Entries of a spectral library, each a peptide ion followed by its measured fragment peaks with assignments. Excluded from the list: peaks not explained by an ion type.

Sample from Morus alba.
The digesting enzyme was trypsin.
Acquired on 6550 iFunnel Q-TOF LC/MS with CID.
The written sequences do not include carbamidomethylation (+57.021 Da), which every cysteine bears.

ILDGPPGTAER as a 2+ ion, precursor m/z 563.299
70.064 ... 37 [imm(P)] / 86.095 ... 1000 [imm(L/I)] / 175.119 ... 29 [y1] / 199.179 ... 989 [a2] / 227.174 ... 317 [b2]
342.197 ... 98 [b3] / 364.187 ... 557 [y7²⁺] / 375.192 ... 123 [y3] / 399.224 ... 28 [b4] / 450.212 ... 133 [y9²⁺]
506.751 ... 106 [y10²⁺] / 533.262 ... 37 [y5] / 554.286 ... 165 [prec-H2O²⁺] / 630.324 ... 77 [y6] / 727.383 ... 327 [y7]
751.397 ... 41 [b8] / 784.388 ... 344 [y8] / 881.403 ... 56 [y9-H2O] / 899.419 ... 748 [y9] / 1012.501 ... 145 [y10]
Probability: 99%

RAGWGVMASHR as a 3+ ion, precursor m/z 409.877
72.080 ... 1000 [imm(V)] / 104.052 ... 535 [imm(M)] / 175.117 ... 187 [y1] / 200.107 ... 207 [y3²⁺] / 228.141 ... 85 [b2]
235.625 ... 134 [y4²⁺] / 301.148 ... 367 [y5²⁺] / 312.175 ... 79 [y2] / 379.690 ... 35 [b7²⁺] / 399.208 ... 224 [y3]
403.878 ... 142 [prec-H2O³⁺] / 404.199 ... 133 [prec-NH3³⁺] / 415.209 ... 51 [b8²⁺] / 470.252 ... 286 [y4] / 471.239 ... 226 [b4]
500.270 ... 105 [a5] / 528.265 ... 642 [b5] / 599.341 ... 42 [a6] / 601.283 ... 621 [y5] / 627.337 ... 528 [b6]
757.361 ... 47 [y7] / 758.374 ... 76 [b7]
Probability: 99%

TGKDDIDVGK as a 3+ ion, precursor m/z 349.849
74.059 ... 175 [y1²⁺] / 84.079 ... 137 [imm(K-NH3)] / 86.095 ... 1000 [imm(L/I)] / 88.037 ... 83 [imm(D)] / 130.085 ... 162 [y1-NH3]
147.113 ... 125 [y1] / 159.075 ... 62 [b2] / 186.124 ... 100 [y2-H2O] / 187.107 ... 78 [y2-NH3] / 204.134 ... 570 [y2]
209.618 ... 43 [y4²⁺] / 259.113 ... 108 [b5²⁺] / 272.121 ... 122 [internal DVG] / 287.169 ... 83 [b3] / 303.198 ... 302 [y3]
316.164 ... 94 [y9³⁺] / 343.846 ... 74 [prec-H2O³⁺] / 373.170 ... 557 [b7²⁺] / 401.198 ... 50 [y4-NH3] / 418.230 ... 444 [y4]
459.167 ... 43 [internal DDID] / 473.743 ... 336 [y9²⁺] / 499.223 ... 158 [b5-H2O] / 517.220 ... 229 [b5] / 630.306 ... 72 [b6]
728.307 ... 55 [b7-NH3] / 745.351 ... 101 [b7]
Probability: 99%